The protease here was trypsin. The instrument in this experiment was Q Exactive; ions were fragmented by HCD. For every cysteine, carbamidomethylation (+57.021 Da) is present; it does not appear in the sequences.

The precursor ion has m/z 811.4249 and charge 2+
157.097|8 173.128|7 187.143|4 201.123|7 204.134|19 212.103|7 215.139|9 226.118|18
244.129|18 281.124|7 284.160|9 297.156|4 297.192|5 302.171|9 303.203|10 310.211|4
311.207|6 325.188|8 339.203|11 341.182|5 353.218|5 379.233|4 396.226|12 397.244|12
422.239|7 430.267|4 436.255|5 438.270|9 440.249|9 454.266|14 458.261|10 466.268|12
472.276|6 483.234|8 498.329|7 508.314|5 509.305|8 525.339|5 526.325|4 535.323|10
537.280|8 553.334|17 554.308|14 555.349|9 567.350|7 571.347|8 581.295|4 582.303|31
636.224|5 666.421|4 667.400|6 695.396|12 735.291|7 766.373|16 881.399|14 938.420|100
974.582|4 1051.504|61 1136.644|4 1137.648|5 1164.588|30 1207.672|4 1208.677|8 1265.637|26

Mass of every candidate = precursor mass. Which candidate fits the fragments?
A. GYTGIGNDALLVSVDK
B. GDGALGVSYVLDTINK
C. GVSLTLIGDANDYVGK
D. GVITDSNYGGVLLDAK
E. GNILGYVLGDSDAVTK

C, i.e. GVSLTLIGDANDYVGK. Compare the matched b and y ions: 0 for A, 0 for B, 14 for C, 1 for D and 0 for E.

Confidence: 99%
Peak identities:
  938.42 y(9)
  1051.50 y(10)
  1164.59 y(11)
  1265.64 y(12)
  204.13 y(2)
  244.13 b(3)
  226.12 b(3)-H2O
  553.33 b(6)-H2O
  766.37 y(7)
  881.40 y(8)
  466.27 y(4)
  339.20 b(4)-H2O
  303.20 y(3)
  458.26 b(5)
  284.16 internal SLT-H2O
  302.17 internal SLT
  440.25 b(5)-H2O
  215.14 internal LT
  571.35 b(6)
  157.10 b(2)
  201.12 internal SL
  173.13 internal SL-CO
  666.42 b(7)-H2O
  581.30 y(5)
  430.27 a(5)
  187.14 internal LT-CO